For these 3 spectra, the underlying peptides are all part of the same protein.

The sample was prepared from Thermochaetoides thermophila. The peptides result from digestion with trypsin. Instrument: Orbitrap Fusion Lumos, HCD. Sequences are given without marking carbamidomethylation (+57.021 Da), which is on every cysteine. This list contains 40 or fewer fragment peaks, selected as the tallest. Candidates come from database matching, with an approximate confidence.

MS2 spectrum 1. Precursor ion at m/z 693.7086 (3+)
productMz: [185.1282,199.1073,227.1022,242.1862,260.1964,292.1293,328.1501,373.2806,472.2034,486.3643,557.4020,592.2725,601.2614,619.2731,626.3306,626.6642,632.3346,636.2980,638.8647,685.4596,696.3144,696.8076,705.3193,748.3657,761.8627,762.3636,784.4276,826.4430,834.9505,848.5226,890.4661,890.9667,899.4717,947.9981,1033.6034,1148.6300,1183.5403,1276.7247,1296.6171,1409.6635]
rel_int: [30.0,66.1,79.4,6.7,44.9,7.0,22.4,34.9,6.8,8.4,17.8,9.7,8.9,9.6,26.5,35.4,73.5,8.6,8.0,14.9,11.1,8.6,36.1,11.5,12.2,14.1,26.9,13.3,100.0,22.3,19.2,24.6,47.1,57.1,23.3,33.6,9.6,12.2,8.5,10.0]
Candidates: {"IAPETGSFKDGQYQAIILK": "confident, 99%"}
Peak labels: {"185.1282": "b2", "199.1073": "int PE-CO", "227.1022": "int PE", "242.1862": "y2-H2O", "260.1964": "y2", "292.1293": "int QY", "328.1501": "int PET", "373.2806": "y3", "472.2034": "int PETGS", "486.3643": "y4", "557.4020": "y5", "619.2731": "int PETGSF", "632.3346": "y17³⁺", "638.8647": "y11²⁺", "685.4596": "y6", "761.8627": "b14²⁺", "762.3636": "b14²⁺ M+1", "784.4276": "y14²⁺", "826.4430": "y15-NH3²⁺", "834.9505": "y15²⁺", "848.5226": "y7", "890.4661": "y16-H2O²⁺", "890.9667": "y16-NH3²⁺", "899.4717": "y16²⁺", "947.9981": "y17²⁺", "1033.6034": "y9", "1148.6300": "y10", "1276.7247": "y11"}

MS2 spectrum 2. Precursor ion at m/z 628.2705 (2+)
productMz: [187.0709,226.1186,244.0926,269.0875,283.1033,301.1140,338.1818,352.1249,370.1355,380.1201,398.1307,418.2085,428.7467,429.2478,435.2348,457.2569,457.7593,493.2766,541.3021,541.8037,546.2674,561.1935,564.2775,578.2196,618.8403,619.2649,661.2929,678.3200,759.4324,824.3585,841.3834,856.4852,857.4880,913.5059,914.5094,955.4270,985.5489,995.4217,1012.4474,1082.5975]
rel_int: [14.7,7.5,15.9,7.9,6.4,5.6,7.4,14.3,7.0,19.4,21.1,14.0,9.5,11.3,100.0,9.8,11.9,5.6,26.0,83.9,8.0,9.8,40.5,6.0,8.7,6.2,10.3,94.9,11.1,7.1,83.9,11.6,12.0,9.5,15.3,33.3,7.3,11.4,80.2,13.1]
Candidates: {"GGEGNYNEPYR": "confident, 99%"}
Peak labels: {"187.0709": "int GE", "244.0926": "b3", "283.1033": "b4-H2O", "301.1140": "b4", "338.1818": "y2", "398.1307": "b5-NH3", "418.2085": "y3-NH3", "435.2348": "y3", "546.2674": "y4-H2O", "561.1935": "b6-NH3", "564.2775": "y4", "578.2196": "b6", "619.2649": "parent-H2O²⁺", "661.2929": "y5-NH3", "678.3200": "y5", "824.3585": "y6-NH3", "841.3834": "y6", "955.4270": "y7", "995.4217": "y8-NH3", "1012.4474": "y8"}

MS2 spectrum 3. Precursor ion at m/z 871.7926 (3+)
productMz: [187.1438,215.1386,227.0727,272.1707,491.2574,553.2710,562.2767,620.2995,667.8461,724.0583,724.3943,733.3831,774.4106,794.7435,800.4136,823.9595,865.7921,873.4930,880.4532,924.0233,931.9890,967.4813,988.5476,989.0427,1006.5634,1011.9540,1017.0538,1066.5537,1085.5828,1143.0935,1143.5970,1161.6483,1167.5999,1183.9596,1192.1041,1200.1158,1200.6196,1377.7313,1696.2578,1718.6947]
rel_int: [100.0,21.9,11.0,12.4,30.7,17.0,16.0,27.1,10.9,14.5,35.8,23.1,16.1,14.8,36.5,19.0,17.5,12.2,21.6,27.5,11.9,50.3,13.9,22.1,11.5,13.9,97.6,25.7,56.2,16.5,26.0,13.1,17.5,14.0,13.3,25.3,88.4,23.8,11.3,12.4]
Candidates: {"TINDHGETVRLPLTVSFLESGTAR": "confident, 99%"}
Peak labels: {"187.1438": "a2", "215.1386": "b2", "491.2574": "y5", "553.2710": "b10-H2O²⁺", "562.2767": "b10²⁺", "620.2995": "y6", "733.3831": "y7", "774.4106": "b14²⁺", "800.4136": "y22³⁺", "865.7921": "parent-H2O³⁺", "873.4930": "y16²⁺", "880.4532": "y8", "924.0233": "y17²⁺", "931.9890": "b17-H2O²⁺", "967.4813": "y9", "988.5476": "y18²⁺", "989.0427": "y18²⁺ M+1", "1017.0538": "y19²⁺", "1066.5537": "y10", "1085.5828": "y20²⁺", "1143.0935": "y21²⁺", "1143.5970": "y21²⁺ M+1", "1167.5999": "y11", "1200.1158": "y22²⁺", "1377.7313": "y13"}

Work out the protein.
alpha-glucosidase (CTHT_0064960, G0SG42, Chaetomium thermophilum).

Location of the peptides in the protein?
IAPETGSFKDGQYQAIILK (67-85), TINDHGETVRLPLTVSFLESGTAR (86-109), GGEGNYNEPYR (288-298).

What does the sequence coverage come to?
54 out of 977 residues (6%).